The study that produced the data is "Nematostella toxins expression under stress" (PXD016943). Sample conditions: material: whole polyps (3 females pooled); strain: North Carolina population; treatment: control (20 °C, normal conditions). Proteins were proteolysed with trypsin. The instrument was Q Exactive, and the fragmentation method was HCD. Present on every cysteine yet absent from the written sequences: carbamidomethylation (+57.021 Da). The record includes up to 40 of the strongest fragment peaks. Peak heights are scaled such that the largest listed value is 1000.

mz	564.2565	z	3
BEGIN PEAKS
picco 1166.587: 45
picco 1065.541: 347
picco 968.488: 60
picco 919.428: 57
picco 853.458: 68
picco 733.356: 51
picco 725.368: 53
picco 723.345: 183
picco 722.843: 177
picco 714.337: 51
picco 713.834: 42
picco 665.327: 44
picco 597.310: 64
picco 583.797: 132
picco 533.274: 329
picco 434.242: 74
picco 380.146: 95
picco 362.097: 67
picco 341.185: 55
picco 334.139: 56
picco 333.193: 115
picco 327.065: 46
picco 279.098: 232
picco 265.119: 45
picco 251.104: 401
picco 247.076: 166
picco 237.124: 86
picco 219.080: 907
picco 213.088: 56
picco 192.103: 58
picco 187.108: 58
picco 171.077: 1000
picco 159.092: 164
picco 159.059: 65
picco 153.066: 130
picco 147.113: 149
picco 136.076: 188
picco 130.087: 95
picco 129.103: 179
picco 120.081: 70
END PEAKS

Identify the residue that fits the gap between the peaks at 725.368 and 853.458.
Gap 128.090: lysine (K), residue mass 128.095.

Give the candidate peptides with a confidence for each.
DMDYTPDKQYTWK (99%)

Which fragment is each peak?
147.113 (y1+), 333.193 (y2+), 434.242 (y3+), 597.310 (y4+), 725.368 (y5+), 853.458 (y6+), 968.488 (y7+), 1065.541 (y8+), 533.274 (y8++), 1166.587 (y9+), 583.797 (y9++), 665.327 (y10++), 722.843 (y11++), 247.076 (b2+), 129.103 (y1-H2O+), 130.087 (y1-NH3+), 713.834 (y11-H2O++), 714.337 (y11-NH3++), 219.080 (a2+), 213.088 (internal PD), 237.124 (internal YT-CO), 251.104 (internal DY-CO), 265.119 (internal YT), 279.098 (internal DY), 341.185 (internal PDK), 380.146 (internal DYT), 733.356 (internal PDKQYT), 136.076 (immonium Y), 159.092 (immonium W), 723.345 (y11++ iso1)

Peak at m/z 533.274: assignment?
The signal at m/z 533.274 is annotated y8++: the last 8 residues (PDKQYTWK), charge 2+.

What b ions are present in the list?
b2.

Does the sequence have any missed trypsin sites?
Missed after K8; count 1.

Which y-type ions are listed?
y1, y2, y3, y4, y5, y6, y7, y8, y9, y10 and y11.